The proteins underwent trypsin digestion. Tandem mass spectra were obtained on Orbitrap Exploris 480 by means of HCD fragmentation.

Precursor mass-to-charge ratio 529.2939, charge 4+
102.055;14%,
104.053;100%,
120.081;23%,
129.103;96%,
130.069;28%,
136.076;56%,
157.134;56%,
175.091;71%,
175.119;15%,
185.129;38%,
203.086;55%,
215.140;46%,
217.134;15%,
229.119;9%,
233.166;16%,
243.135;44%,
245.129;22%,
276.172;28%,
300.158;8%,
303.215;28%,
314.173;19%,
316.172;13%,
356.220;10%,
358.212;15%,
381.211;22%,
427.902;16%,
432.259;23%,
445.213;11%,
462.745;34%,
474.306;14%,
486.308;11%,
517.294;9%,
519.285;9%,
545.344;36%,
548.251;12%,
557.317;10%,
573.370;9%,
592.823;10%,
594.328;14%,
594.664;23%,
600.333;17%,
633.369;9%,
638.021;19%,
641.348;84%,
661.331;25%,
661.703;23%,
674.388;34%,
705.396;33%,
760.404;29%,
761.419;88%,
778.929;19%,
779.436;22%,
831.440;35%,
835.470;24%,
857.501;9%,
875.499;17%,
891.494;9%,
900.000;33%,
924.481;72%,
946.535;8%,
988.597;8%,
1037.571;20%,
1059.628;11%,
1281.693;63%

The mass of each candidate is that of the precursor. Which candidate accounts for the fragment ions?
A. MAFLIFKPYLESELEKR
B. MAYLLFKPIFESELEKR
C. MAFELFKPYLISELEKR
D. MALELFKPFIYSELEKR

Option D: MALELFKPFIYSELEKR.

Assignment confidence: 99%
Assigned peaks: 102.055 is Imm-E, 104.053 is Imm-M, 120.081 is Imm-F, 136.076 is Imm-Y, 157.134 is AL-CO internal, 175.091 is a2, 175.119 is y1, 185.129 is AL internal, 203.086 is b2, 215.140 is LE-CO internal, 217.134 is PF-CO internal, 243.135 is LE internal, 245.129 is PF internal, 276.172 is FK internal, 303.215 is y2, 314.173 is ALE internal, 316.172 is b3, 356.220 is LEL internal, 358.212 is PFI internal, 381.211 is y6++, 427.902 is y10+++, 432.259 is y3, 445.213 is b4, 462.745 is y7++, 486.308 is LFKP internal, 519.285 is y8++, 545.344 is y4, 557.317 is y13+++, 592.823 is y9++, 600.333 is y14+++, 638.021 is y15+++, 641.348 is y10++, 661.703 is y16+++, 674.388 is y5, 705.396 is y11++, 761.419 is y6, 778.929 is y12++, 779.436 is y12++ isotope, 835.470 is y13++, 891.494 is y14-NH3++, 900.000 is y14++, 924.481 is y7, 1037.571 is y8, 1281.693 is y10